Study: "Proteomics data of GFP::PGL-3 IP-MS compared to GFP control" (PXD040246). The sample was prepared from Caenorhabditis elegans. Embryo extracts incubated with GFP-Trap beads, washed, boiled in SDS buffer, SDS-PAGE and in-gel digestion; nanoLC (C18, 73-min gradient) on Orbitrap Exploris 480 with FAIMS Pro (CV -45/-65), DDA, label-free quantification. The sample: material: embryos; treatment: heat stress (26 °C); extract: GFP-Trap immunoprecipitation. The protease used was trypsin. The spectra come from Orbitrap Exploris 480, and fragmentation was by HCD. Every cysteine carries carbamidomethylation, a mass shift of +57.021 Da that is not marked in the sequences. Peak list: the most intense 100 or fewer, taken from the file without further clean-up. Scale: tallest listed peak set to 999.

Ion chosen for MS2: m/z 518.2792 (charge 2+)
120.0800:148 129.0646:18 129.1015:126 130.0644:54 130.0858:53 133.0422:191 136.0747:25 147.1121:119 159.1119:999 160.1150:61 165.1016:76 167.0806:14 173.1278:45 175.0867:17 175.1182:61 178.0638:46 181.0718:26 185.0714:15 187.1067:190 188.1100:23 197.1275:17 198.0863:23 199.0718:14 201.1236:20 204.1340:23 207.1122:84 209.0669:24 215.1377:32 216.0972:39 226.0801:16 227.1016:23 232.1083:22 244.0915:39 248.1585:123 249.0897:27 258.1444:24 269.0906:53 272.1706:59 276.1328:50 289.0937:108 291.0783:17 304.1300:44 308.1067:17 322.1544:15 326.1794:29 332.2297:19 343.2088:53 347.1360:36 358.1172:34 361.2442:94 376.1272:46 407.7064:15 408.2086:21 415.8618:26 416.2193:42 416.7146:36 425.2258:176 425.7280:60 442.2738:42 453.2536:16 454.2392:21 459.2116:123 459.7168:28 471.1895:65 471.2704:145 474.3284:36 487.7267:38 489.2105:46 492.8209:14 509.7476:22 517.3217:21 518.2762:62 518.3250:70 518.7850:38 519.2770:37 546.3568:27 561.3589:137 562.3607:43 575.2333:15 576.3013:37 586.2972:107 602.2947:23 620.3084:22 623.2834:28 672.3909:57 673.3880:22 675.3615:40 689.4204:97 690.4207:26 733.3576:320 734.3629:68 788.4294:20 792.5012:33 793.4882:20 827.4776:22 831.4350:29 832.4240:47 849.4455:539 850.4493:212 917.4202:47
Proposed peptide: SVCQSILTK
Confidence: high, 99%
Modified residues: only the fixed ones
Calculated monoisotopic mass: 1034.5430 Da
Backbone bonds with an ion: 7 of 8
Observed mass: 1034.544 Da
Annotated peaks: 129.1015 [y1-H2O] | 130.0858 [y1-NH3] | 133.0422 [imm C(cam)] | 147.1121 [y1] | 159.1119 [a2] | 160.1150 [a2 M+1] | 173.1278 [int(SI-CO)] | 187.1067 [b2] | 188.1100 [b2 M+1] | 197.1275 [int(LT-H2O)] | 198.0863 [int(QS-H2O)] | 201.1236 [int(SI)] | 215.1377 [int(LT)] | 216.0972 [int(QS)] | 248.1585 [y2] | 289.0937 [int(CQ)] | 347.1360 [b3] | 358.1172 [int(CQS-H2O)] | 361.2442 [y3] | 376.1272 [int(CQS)] | 416.2193 [y7-H2O 2+] | 416.7146 [y7-NH3 2+] | 425.2258 [y7 2+] | 425.7280 [y7 2+ M+1] | 474.3284 [y4] | 489.2105 [int(CQSI)] | 518.2762 [precursor 2+] | 561.3589 [y5] | 562.3607 [y5 M+1] | 672.3909 [y6-NH3] | 673.3880 [y6-NH3 M+1] | 689.4204 [y6] | 690.4207 [y6 M+1] | 831.4350 [y7-H2O] | 832.4240 [y7-NH3] | 849.4455 [y7] | 850.4493 [y7 M+1]